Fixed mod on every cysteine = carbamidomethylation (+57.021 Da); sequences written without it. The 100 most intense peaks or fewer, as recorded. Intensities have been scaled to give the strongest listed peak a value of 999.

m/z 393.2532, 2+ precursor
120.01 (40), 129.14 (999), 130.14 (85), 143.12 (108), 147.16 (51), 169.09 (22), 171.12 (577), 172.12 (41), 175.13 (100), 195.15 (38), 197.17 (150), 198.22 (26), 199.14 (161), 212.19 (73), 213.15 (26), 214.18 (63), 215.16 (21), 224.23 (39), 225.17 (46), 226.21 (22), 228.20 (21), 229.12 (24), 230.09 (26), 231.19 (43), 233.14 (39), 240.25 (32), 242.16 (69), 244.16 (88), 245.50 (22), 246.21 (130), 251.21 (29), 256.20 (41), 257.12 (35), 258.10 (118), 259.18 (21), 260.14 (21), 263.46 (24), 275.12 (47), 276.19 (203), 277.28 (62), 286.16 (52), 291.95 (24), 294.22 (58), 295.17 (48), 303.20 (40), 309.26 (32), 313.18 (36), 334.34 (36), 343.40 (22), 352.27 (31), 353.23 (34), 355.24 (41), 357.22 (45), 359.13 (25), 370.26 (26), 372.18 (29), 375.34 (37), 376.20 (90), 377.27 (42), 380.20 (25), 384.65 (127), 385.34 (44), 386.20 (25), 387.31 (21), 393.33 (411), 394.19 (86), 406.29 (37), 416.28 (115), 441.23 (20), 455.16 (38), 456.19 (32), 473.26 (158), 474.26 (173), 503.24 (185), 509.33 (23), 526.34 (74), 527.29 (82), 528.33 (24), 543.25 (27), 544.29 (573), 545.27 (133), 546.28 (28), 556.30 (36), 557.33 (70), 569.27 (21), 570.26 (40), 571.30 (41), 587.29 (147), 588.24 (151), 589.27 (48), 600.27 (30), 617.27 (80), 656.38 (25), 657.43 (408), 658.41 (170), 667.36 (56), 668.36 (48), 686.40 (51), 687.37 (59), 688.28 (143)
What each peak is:
175.13,y1
416.28,y3
473.26,y4
544.29,y5
657.43,y6
242.16,b2
313.18,b3
370.26,b4
527.29,y5-NH3
224.23,b2-H2O
225.17,b2-NH3
214.18,a2
528.33,y5-NH3 iso1
545.27,y5 iso1
658.41,y6 iso1
Rank 1: QLAGKLR (about even, 50%); QLAKLGR (about even, 50%)
Different peptides fit this precursor.

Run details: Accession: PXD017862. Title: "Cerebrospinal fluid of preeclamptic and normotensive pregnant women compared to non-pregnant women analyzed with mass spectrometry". Source organism: Homo sapiens. Sample details: material: cerebrospinal fluid. Proteins were cut into peptides with trypsin. Instrument: Orbitrap Fusion Lumos; fragmentation: HCD. MS2 resolution: low (0.5 m/z tolerance).